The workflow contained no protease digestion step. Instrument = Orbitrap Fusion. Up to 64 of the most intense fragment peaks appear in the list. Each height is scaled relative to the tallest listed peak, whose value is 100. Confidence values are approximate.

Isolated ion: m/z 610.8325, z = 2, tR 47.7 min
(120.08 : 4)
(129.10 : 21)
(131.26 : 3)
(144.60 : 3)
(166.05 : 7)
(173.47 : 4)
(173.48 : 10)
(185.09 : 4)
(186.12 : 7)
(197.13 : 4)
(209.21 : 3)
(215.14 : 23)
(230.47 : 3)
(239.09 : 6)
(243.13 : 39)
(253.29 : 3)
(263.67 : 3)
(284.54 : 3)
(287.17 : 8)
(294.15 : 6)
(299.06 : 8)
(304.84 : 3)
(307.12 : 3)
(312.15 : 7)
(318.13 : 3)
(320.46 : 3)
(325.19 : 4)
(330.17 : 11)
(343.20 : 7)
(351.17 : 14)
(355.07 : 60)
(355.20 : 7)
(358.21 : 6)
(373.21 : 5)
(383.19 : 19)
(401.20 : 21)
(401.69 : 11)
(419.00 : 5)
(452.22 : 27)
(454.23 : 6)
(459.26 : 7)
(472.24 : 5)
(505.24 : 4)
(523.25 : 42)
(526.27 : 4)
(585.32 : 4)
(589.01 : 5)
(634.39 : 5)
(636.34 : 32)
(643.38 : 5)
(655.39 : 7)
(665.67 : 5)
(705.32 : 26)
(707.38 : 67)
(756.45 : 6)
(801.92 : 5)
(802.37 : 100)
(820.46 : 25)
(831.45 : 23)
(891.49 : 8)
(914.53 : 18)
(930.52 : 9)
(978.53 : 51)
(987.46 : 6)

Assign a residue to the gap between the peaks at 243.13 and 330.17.
Observed 87.04, residue mass 87.03, matched to serine (S).

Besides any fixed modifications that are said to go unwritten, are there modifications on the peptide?
Yes, record oxidation on M12.

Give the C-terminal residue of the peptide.
The residue is methionine (M).

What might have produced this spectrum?
LESAIAIATGKM[+15.9949]
Reliability: very high, 99%

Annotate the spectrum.
  166.05 y1
  186.12 int GK
  215.14 a2
  243.13 b2
  287.17 y3-CH4SO
  294.15 y2
  312.15 b3-H2O
  330.17 b3
  343.20 int SAIA
  351.17 y3
  358.21 int ATGK
  373.21 a4
  383.19 b4-H2O
  401.20 b4
  452.22 y4
  459.26 y5-CH4SO
  505.24 y5-H2O
  523.25 y5
  585.32 b6
  636.34 y6
  643.38 y7-CH4SO
  707.38 y7
  820.46 y8
  891.49 y9
  914.53 y10-CH4SO
  978.53 y10

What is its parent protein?
Pro-cathepsin H (CTSH, P09668), residues 150 to 161.

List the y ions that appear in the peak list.
y1, y2, y3, y4, y5, y6, y7, y8, y9 and y10.